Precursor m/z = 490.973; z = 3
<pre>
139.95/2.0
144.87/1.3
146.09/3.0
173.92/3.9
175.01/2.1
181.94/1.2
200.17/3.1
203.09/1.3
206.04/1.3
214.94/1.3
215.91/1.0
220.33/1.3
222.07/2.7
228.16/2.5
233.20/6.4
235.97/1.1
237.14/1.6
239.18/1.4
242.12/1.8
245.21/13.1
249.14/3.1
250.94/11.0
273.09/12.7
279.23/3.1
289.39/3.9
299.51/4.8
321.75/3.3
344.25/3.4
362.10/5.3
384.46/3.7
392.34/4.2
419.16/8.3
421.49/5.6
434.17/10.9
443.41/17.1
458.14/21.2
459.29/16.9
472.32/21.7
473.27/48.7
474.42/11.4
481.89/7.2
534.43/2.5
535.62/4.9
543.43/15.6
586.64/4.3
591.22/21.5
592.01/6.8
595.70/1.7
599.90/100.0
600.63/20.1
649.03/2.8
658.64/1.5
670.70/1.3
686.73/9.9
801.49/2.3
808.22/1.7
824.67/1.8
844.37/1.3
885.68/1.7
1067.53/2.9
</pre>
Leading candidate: [Delta:H(2)C(2)]-VFIGNLNTLVVKK (confidence 0.85)
Modifications: an acetaldehyde adduct on the N-terminus; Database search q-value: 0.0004; Observed mass: 1469.897 Da; Order taken from the database: V1-F2, G4-N5, V10-K13
Fragment ions: a(2) at 245.21 | b(2) at 273.09 | y(6) 2+ at 344.25 | b(8)-H2O 2+ at 434.17 | b(8) 2+ or b(4) at 443.41 | y(8) 2+ at 458.14 | y(4) at 473.27 | y(4) M+1 at 474.42 | y(10)-H2O 2+ at 534.43 | y(10) 2+ at 543.43 | y(5) at 586.64 | y(11)-H2O 2+ or y(11)-NH3 2+ at 591.22 | y(11) 2+ at 599.90 | y(7) at 801.49

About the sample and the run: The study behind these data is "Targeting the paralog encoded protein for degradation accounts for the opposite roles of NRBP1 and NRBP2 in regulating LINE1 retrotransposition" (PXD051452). This sample is of Homo sapiens origin. The study asks how the paralogous pseudokinases NRBP1 and NRBP2 regulate LINE1 retrotransposition. Endogenous NRBP1/2 was immunoprecipitated from MCF-7 cells with an antibody recognising both proteins and compared with a normal rabbit IgG control, in three replicates, to define the interactome. Sample conditions: strain: MCF-7; material: cells; extract: immunoprecipitate, in-gel trypsin digest. Digestion: trypsin. Fragments were measured at unit resolution, so match them within 0.5 m/z.